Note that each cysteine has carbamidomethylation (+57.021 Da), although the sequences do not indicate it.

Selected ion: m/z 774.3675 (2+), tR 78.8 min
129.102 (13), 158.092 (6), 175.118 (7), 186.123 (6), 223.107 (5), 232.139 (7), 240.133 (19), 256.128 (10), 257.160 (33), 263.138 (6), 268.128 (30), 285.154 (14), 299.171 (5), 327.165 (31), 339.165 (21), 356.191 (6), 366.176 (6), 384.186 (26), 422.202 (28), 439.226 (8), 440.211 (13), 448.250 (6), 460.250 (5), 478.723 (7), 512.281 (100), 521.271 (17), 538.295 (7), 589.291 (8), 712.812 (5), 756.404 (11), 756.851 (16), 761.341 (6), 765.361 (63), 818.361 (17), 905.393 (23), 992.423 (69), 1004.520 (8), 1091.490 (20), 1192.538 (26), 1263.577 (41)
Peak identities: none
Assignment: unidentified
Measured neutral mass: 1546.720 Da

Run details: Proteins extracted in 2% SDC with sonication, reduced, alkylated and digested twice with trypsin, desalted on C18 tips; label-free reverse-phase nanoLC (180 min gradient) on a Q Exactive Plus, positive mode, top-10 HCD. Experimental condition: organism: Synechococcus; treatment: cyanophage infection. For digestion, trypsin was used. Fragmented using HCD.